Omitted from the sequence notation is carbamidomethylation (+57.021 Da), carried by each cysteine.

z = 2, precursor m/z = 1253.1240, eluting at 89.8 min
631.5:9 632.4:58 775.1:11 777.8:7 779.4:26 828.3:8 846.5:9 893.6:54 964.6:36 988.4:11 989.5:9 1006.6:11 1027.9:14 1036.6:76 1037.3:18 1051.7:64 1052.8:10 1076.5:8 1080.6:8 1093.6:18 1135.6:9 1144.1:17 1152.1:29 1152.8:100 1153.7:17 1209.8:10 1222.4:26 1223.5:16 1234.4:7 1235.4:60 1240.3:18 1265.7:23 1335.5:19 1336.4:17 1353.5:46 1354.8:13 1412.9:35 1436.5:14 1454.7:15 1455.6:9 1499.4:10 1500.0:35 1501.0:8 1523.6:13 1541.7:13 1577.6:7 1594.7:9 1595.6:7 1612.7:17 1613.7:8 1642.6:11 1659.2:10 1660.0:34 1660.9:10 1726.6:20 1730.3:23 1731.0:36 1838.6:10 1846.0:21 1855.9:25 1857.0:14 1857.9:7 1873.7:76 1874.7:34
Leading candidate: AFTNPEDACSFITSANFPALVVK[Label:13C(6)]
Match probability: 99%
Lower-ranked matches: none close
Mods: a heavy SILAC label on K23
Error: -0.7 ppm
Matched intensity: 77%
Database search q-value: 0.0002
Protein match: Trifunctional purine biosynthetic protein adenosine-3 (Gart, Q64737)
Stretches of unproven order: A1-F2, T3-N4, P5-E6, P18-K23
Fragment assignments: 632.4 = y6 | 779.4 = y7 | 893.6 = y8 | 964.6 = y9 | 1051.7 = y10 | 1152.8 = y11 | 1265.7 = y12 | 1412.9 = y13 | 1500.0 = y14 | 1660.0 = y15 | 1731.0 = y16 | 1846.0 = y17 | 1036.6 = y19++ | 1144.1 = y21++ | 775.1 = b7 | 846.5 = b8 | 1006.6 = b9 | 1353.5 = b12 | 1454.7 = b13 | 1541.7 = b14 | 1612.7 = b15 | 1726.6 = b16 | 1873.7 = b17 | 828.3 = b8-H2O | 988.4 = b9-H2O | 1076.5 = b10-NH3 | 1222.4 = b11-H2O | 1335.5 = b12-H2O | 1523.6 = b14-H2O | 1594.7 = b15-H2O | 1855.9 = b17-H2O | 1093.6 = b10 or y20++ | 1052.8 = y10 isotope | 1153.7 = y11 isotope | 1336.4 = b12-H2O isotope | 1455.6 = b13 isotope | 1501.0 = y14 isotope | 1613.7 = b15 isotope | 1660.9 = y15 isotope | 1857.0 = b17-H2O isotope | 1874.7 = b17 isotope

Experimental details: The biological source of the sample is Mus musculus. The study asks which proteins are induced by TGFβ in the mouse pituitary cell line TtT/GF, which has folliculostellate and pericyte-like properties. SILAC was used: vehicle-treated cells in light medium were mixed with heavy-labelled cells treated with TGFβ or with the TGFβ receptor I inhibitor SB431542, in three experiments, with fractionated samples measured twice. Sample details: strain: TtT/GF; material: cultured cells; silac mix: vehicle (light) and SB431542 TGFβ receptor I inhibitor (heavy); fraction: fraction 4. Cleavage enzyme: trypsin. Instrument of acquisition: LTQ Orbitrap. Fragment m/z values are accurate only to about 0.5.